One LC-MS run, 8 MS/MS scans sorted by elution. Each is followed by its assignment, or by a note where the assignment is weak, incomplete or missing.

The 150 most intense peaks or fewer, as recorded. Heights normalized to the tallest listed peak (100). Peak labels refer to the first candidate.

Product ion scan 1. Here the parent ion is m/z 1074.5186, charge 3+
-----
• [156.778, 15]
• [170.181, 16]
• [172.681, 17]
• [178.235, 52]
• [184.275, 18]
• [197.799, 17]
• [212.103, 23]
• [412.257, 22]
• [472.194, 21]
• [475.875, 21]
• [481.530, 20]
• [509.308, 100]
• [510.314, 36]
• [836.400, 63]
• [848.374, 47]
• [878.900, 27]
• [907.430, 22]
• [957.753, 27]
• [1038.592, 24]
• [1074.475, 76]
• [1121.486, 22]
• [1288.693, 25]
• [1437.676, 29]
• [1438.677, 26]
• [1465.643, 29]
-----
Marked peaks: y(4) at 412.257, y(5) at 509.308, b(7) at 836.400, b(8) at 907.430, b(17)-NH3^2 at 878.900, y(5) isotope at 510.314
Peptide: REHANIDAQSGSQAPNPSTTISPGKS(+79.97)PPPAK via the M+1 peak - long shot, 25%; or REHANIDAQSGSQAPNPSTTIS(+79.97)PGKSPPPAK via the M+1 peak - long shot, 10%; or REHANIDAQS(+79.97)GSQAPNPSTTISPGKSPPPAK via the M+1 peak - long shot, 5%; or REHANIDAQSGS(+79.97)QAPNPSTTISPGKSPPPAK via the M+1 peak - long shot, 5%; or none of these - toss-up, 55%
Neutral mass: 3220.534 Da (M+1 peak)

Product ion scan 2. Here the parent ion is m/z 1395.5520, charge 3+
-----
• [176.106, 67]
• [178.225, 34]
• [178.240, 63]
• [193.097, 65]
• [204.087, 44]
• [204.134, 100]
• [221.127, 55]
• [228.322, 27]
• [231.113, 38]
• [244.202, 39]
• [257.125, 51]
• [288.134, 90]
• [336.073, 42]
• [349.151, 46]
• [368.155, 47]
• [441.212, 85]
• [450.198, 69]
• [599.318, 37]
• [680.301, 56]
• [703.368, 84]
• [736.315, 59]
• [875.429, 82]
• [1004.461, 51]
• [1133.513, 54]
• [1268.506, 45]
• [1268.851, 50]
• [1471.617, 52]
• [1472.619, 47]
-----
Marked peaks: nothing assigned
Peptide: unknown
Neutral mass: 4183.634 Da

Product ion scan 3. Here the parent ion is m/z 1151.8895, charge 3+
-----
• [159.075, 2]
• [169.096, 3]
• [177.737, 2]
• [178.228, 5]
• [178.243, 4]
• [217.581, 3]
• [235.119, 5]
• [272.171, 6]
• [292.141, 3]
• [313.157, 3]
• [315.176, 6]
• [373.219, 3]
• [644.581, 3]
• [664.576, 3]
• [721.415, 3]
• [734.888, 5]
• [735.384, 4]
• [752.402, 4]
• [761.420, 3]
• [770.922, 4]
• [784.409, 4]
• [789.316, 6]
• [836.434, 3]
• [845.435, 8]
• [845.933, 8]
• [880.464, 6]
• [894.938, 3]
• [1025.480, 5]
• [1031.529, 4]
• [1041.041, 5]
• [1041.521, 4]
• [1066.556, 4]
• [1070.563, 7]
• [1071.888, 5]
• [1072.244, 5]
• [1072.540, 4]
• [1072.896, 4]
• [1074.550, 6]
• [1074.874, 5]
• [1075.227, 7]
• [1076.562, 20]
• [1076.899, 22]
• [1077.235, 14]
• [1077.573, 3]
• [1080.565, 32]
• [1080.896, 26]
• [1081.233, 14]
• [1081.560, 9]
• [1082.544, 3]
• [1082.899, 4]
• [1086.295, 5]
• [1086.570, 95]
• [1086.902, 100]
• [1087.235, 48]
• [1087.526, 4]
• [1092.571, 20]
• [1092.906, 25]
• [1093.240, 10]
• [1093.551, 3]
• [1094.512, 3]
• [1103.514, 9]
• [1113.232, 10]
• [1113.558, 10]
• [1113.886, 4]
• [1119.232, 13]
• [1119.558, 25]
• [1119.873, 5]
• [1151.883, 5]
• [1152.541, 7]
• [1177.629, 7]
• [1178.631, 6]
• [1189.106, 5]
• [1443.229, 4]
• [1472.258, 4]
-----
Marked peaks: y(2) at 272.171, y(3) at 373.219, b(2) at 159.075, b(3) at 315.176, y(8)-H2O at 784.409, y(18)-H3PO4^2 at 845.435, y(25)-H3PO4^2 at 1189.106, b(8)-H3PO4 at 752.402, b(9)-H3PO4 at 880.464, b(12)-H3PO4 at 1177.629, b(15)-H3PO4^2 at 734.888, b(15)-H3PO4^2 isotope at 735.384, y(18)-H3PO4^2 isotope at 845.933, b(12)-H3PO4 isotope at 1178.631
Peptide: ASRPLSAS(+79.97)QPSLPHGVPAPS(+79.97)PAASARPASSSTPR via the M+1 peak - long shot, 10%; or ASRPLSAS(+79.97)QPSLPHGVPAPSPAASARPASSS(+79.97)TPR via the M+1 peak - long shot, 10%; or ASRPLSAS(+79.97)QPSLPHGVPAPSPAASARPAS(+79.97)SSTPR via the M+1 peak - long shot, 10%; or ASRPLSAS(+79.97)QPSLPHGVPAPSPAASARPASS(+79.97)STPR via the M+1 peak - long shot, 10%; or none of these - toss-up, 60%
Neutral mass: 3452.647 Da (M+1 peak)

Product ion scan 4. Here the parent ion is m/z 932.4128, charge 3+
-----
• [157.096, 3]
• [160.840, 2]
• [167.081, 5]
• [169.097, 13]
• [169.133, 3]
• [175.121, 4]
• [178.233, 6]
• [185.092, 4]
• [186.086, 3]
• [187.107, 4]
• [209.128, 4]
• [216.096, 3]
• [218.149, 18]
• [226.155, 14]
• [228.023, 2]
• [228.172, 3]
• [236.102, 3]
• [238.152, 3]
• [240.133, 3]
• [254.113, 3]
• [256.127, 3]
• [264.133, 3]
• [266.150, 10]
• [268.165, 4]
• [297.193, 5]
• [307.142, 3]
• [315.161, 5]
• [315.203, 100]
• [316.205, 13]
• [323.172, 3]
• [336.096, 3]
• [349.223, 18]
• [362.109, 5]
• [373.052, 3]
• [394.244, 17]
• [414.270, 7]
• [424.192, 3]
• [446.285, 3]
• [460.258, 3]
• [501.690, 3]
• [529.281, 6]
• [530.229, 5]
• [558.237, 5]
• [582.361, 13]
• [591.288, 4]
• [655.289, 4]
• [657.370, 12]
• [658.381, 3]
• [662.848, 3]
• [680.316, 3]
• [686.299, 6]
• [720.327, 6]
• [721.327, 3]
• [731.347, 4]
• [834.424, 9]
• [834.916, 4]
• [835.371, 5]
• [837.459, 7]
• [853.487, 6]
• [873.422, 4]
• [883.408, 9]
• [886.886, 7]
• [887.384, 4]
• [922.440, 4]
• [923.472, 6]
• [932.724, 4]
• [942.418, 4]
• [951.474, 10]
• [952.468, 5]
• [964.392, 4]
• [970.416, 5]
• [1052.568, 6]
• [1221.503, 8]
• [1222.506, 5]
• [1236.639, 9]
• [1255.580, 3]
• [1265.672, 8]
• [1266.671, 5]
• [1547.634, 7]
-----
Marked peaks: y(2) at 218.149, y(3) at 315.203, y(4) at 414.270, y(6) at 582.361, b(2) at 226.155, b(4) at 394.244, b(9) at 951.474, y(3)-H2O at 297.193, y(7)-H2O at 731.347, y(8)-H3PO4 at 837.459, y(12)-H3PO4 at 1236.639, b(2)-NH3 at 209.128, b(7)-H3PO4 at 657.370, b(8)-NH3 at 835.371, b(9)-H3PO4 at 853.487, a(9) at 923.472, int PS-CO at 157.096, int PS-H2O at 167.081, int PA at 169.097, int PS at 185.092, int QS at 216.096, int PPA at 266.150, int PAV at 268.165, int S(+79.97)PA at 336.096, int PPS(+79.97) at 362.109, int PPAPP at 460.258, y(3) isotope at 316.205
Peptide: KPPAPPS(+79.97)PVQSQS(+79.97)PSTNWS(+79.97)PAVPAK - likely, 75%; or KPPAPPS(+79.97)PVQS(+79.97)QSPSTNWS(+79.97)PAVPAK - long shot, 15%
Neutral mass: 2794.217 Da

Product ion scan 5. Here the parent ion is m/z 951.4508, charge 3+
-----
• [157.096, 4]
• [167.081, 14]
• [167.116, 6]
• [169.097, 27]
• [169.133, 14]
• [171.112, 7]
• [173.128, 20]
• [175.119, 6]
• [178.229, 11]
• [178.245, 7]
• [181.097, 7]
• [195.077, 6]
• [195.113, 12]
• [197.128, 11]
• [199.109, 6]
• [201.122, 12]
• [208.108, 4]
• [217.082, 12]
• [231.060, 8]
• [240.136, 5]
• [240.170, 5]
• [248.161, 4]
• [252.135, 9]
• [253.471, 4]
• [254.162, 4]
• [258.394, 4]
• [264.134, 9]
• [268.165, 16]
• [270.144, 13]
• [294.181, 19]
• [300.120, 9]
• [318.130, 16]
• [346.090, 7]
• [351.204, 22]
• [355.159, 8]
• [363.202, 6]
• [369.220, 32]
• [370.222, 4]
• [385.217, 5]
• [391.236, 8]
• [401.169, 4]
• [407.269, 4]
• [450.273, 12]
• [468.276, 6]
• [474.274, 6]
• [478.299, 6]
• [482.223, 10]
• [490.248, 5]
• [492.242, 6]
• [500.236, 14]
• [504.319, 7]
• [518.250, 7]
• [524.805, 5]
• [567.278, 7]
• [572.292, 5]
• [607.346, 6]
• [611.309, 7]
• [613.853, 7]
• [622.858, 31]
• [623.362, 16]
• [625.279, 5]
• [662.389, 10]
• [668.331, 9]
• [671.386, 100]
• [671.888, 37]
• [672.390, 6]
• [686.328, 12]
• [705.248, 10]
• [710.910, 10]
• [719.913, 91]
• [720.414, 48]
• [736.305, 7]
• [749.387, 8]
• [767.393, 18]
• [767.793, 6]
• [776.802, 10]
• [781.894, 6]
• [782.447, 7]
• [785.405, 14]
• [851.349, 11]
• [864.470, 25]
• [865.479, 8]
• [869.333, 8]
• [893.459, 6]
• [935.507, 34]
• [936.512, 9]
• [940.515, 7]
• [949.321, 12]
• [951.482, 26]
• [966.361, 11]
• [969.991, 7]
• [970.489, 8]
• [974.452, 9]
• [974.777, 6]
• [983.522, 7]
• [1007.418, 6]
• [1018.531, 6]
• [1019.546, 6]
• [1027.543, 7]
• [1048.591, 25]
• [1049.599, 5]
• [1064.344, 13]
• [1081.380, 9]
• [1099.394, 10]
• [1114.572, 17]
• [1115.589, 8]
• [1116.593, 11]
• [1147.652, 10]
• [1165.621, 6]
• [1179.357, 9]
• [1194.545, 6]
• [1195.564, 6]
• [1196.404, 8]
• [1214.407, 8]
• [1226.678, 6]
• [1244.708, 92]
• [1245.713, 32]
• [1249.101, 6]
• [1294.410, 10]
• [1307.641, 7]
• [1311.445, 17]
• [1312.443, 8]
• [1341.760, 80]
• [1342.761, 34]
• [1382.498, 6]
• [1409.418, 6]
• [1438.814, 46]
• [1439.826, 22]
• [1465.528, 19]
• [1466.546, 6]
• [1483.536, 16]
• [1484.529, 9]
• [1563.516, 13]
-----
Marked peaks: y(1) at 175.119, y(3) at 369.220, y(7) at 782.447, y(9) at 940.515, y(10) at 1027.543, y(11) at 1114.572, b(2) at 171.112, y(2)-H2O at 254.162, b(3)-H2O at 240.136, b(12)-H3PO4 at 1116.593, y(3) isotope at 370.222
Peptide: AVSS(+79.97)PPTSPRPGSAAT(+79.97)ISSSASNIVPPR via the M+1 peak - long shot, 20%; or AVSS(+79.97)PPTS(+79.97)PRPGSAATISSSASNIVPPR via the M+1 peak - long shot, 15%; or AVSS(+79.97)PPTSPRPGS(+79.97)AATISSSASNIVPPR via the M+1 peak - long shot, 10%; or AVS(+79.97)SPPTSPRPGSAAT(+79.97)ISSSASNIVPPR via the M+1 peak - long shot, 5%; or none of these - toss-up, 50%
Neutral mass: 2851.331 Da (M+1 peak)

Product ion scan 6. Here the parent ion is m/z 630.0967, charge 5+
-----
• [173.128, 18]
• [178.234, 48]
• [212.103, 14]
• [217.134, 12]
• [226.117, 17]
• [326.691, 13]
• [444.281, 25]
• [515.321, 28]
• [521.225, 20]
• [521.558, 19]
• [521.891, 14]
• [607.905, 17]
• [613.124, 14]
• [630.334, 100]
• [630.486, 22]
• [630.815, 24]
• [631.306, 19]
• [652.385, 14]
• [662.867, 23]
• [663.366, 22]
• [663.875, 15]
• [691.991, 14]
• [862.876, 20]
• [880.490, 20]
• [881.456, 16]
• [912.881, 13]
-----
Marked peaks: y(4) at 444.281, y(5) at 515.321, y(6) at 652.385, y(6)^2 at 326.691, y(8) at 880.490, y(12)^2 at 662.867, b(15)^3 at 607.905, b(2)-H2O at 226.117, y(12)^2 isotope at 663.366
Peptide: DKLMGQRES(+79.97)PAHDM(+15.99)EPFSIDLHAPLSK via the M+1 peak - long shot, 30%; or DKLM(+15.99)GQRES(+79.97)PAHDMEPFSIDLHAPLSK via the M+1 peak - long shot, 30%; or none of these - toss-up, 40%
Neutral mass: 3145.447 Da (M+1 peak)

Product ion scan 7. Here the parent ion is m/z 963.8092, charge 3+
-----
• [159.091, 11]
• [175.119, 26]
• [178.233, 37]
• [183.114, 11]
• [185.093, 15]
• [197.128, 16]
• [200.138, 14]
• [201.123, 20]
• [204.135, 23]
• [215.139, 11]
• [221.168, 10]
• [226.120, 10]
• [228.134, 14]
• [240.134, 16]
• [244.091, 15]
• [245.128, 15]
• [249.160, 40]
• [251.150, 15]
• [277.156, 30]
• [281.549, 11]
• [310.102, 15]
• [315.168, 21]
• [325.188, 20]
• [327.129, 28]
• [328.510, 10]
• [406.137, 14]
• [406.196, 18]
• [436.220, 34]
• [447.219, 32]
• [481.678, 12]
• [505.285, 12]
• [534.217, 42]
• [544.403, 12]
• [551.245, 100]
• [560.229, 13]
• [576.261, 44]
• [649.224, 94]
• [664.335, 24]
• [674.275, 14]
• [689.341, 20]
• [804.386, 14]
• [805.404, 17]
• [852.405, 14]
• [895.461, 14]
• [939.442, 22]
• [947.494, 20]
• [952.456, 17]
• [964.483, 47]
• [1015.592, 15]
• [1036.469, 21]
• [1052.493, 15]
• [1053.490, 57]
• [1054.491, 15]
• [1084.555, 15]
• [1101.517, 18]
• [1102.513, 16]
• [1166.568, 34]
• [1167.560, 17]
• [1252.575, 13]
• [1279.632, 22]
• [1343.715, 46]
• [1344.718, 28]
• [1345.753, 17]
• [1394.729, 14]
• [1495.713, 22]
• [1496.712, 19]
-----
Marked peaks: y(2) at 204.135, y(4) at 447.219, y(5) at 576.261, y(6) at 689.341, y(7) at 852.405, y(8) at 939.442, y(9) at 1053.490, y(10) at 1166.568, y(11) at 1279.632, b(12) at 1495.713, y(3)-H2O at 315.168, y(9)-NH3 at 1036.469, int YIE at 406.196, y(9) isotope at 1054.491, b(12) isotope at 1496.712
Peptide: PIQS(+79.97)SLYRQLTQDLLNSYIENEGK - toss-up, 45%; or PIQSS(+79.97)LYRQLTQDLLNSYIENEGK - long shot, 35%; or PIQSSLY(+79.97)RQLTQDLLNSYIENEGK - long shot, 5%; or none of these - long shot, 15%
Neutral mass: 2888.406 Da

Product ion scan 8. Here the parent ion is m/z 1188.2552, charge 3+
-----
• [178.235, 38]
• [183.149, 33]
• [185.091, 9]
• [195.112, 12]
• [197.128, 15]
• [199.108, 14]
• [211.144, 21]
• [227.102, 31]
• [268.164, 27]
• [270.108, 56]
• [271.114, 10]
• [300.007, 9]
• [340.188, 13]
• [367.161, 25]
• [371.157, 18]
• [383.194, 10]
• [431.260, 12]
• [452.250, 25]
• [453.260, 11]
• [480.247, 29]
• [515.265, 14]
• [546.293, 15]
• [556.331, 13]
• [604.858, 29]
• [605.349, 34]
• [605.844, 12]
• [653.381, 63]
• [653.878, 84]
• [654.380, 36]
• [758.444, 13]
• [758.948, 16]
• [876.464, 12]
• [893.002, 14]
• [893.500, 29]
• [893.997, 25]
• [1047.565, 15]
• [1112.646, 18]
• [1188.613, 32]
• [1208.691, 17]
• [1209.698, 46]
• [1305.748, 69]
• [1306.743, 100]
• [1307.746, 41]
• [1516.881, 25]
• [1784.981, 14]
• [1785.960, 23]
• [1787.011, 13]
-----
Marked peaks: y(4) at 431.260, y(5) at 546.293, y(7) at 758.444, y(10) at 1112.646, y(11) at 1209.698, y(11)^2 at 605.349, y(12) at 1306.743, y(12)^2 at 653.878, y(14) at 1516.881, y(14)^2 at 758.948, y(17) at 1785.960, y(17)^2 at 893.500, b(3) at 268.164, int IP-CO at 183.149, int PP at 195.112, int IP at 211.144, int PGD at 270.108, int PEL at 340.188, int PGDP at 367.161, int LPGD at 383.194, int PPKE at 452.250, int PGDPL at 480.247, int PGD isotope at 271.114, y(12)^2 isotope at 654.380, y(17)^2 isotope at 893.997, y(12) isotope at 1307.746
Peptide: GIPLPT(+79.97)GDT(+79.97)SPEPELLPGDPLPPPKEVIN(+0.98)GNIK - likely, 80%; or GIPLPT(+79.97)GDTS(+79.97)PEPELLPGDPLPPPKEVINGNIK via the M+1 peak - long shot, 5%; or GIPLPTGDT(+79.97)S(+79.97)PEPELLPGDPLPPPKEVINGNIK via the M+1 peak - long shot, 5%
Neutral mass: 3561.744 Da

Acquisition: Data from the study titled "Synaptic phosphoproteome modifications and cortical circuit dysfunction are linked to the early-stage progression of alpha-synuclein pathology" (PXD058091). Organism: Mus musculus. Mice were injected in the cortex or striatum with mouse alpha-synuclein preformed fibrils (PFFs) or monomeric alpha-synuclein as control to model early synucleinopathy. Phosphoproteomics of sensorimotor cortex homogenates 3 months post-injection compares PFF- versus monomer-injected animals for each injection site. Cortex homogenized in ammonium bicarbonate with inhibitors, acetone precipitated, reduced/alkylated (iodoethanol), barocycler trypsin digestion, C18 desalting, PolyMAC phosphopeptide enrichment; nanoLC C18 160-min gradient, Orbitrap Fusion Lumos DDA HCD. Sample conditions: strain: C57; material: sensorimotor cortex homogenate; treatment: alpha-synuclein preformed fibrils; time: 3 months post-injection; extract: phosphopeptide enrichment (PolyMAC). Digest: trypsin. Mass spectrometer Orbitrap Fusion Lumos, fragmentation HCD.